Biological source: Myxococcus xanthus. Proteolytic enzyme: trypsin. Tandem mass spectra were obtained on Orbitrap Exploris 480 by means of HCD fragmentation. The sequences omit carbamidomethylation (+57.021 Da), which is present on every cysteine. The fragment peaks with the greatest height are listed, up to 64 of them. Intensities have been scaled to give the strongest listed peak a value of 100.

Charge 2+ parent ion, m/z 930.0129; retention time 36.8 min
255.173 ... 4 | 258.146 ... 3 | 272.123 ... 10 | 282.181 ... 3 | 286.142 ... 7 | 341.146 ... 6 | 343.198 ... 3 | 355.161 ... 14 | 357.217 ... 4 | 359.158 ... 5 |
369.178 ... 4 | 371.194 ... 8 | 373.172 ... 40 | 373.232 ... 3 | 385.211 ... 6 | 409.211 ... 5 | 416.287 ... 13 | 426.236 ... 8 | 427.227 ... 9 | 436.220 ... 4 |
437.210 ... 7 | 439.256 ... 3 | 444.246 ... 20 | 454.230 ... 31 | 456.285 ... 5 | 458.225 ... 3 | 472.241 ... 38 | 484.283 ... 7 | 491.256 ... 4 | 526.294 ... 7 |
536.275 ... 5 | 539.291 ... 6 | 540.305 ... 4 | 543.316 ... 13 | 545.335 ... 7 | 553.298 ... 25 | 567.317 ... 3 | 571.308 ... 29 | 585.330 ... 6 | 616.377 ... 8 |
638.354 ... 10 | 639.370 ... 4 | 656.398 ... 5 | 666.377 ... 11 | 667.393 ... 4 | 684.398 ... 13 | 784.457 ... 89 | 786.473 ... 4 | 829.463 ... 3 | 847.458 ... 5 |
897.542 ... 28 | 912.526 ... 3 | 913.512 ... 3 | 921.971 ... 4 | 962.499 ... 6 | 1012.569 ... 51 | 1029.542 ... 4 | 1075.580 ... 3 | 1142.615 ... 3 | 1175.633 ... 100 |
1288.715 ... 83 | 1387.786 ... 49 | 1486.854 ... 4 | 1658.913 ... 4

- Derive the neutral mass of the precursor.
  Computed: 1858.011 Da. Method: (m/z − 1.00728) × 2.

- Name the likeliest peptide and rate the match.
  SLGDVVLYDIPAAEGLVK
Confidence: secure
Next best: n/a

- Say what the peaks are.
    258.146 b3
  272.123 internal GDV
  282.181 internal IPA
  286.142 internal LGD
  355.161 b4-H2O
  369.178 internal PAAE
  371.194 internal GDVV
  373.172 b4
  385.211 internal LGDV
  416.287 y4
  444.246 a5
  454.230 b5-H2O
  472.241 b5
  543.316 a6
  545.335 y5
  553.298 b6-H2O
  571.308 b6
  656.398 a7
  666.377 b7-H2O
  684.398 b7
  784.457 y8
  847.458 b8
  897.542 y9
  1012.569 y10
  1175.633 y11
  1288.715 y12
  1387.786 y13
  1486.854 y14
  1658.913 y16

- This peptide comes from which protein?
  Malate dehydrogenase (mdh, Q6ZZC6), residues 29 to 46.